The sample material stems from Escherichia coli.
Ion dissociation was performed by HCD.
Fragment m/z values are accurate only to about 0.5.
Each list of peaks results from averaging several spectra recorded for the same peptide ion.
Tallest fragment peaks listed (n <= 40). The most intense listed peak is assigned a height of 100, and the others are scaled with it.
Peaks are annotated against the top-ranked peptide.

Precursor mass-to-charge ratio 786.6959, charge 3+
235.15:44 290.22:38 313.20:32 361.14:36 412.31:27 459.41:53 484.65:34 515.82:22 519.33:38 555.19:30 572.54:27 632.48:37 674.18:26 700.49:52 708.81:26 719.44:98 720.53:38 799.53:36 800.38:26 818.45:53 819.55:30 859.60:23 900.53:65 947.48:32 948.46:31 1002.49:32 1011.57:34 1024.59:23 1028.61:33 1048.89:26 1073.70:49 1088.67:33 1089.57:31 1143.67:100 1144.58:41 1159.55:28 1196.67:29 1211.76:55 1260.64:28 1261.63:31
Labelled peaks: a2 235.15 | y2 290.22 | y4 519.33 | y5 632.48 | y6 719.44 | y6+i 720.53 | y7 818.45 | y7+i 819.55 | b9-18 900.53 | y8 947.48 | y20^2 1048.89
Match: YVPALSDATEGSGYEVSINDDR 0.90
PTMs: none
Chemical formula: C100H152N26O40
Cleavages seen: 7 of 21
From protein: Iron-sulfur cluster assembly protein SufD (sufD, P77689)
Position in protein: 93-114
Organism: Escherichia coli